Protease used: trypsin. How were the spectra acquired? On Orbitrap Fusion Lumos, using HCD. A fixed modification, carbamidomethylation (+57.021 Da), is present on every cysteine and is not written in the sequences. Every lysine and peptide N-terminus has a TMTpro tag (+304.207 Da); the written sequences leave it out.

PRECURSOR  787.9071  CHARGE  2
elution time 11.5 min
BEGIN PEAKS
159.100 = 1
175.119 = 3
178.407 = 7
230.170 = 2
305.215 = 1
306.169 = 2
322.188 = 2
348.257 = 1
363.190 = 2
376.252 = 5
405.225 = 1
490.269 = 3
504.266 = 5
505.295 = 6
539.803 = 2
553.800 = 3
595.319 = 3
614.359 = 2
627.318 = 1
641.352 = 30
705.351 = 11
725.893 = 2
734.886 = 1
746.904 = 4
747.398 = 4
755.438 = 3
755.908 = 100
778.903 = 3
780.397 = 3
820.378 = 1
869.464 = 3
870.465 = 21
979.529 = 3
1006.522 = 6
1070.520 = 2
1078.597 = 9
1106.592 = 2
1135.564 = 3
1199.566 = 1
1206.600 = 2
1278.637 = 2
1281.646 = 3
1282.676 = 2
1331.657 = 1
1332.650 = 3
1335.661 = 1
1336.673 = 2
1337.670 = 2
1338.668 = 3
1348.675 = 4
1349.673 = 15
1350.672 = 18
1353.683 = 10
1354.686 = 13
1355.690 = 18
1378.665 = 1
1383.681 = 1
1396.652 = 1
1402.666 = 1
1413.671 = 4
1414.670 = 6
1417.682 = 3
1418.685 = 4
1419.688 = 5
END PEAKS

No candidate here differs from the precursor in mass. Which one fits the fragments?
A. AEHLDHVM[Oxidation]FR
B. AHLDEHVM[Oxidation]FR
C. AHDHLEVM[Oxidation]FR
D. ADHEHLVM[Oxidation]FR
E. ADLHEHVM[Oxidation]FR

A fits best.

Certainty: very strong
Peak labels:
175.119 → y1
322.188 → y2
705.351 → y5
820.378 → y6
1070.520 → y8
1199.566 → y9
376.252 → b1
505.295 → b2
755.438 → b4
870.465 → b5
504.266 → b6++
1106.592 → b7
553.800 → b7++
627.318 → b8++
405.225 → y3-CH4SO
641.352 → y5-CH4SO
869.464 → y7-CH4SO
1006.522 → y8-CH4SO
1135.564 → y9-CH4SO
348.257 → a1
614.359 → a3
1078.597 → a7
755.908 → p-CH4SO++
778.903 → p-H2O++
305.215 → whole tag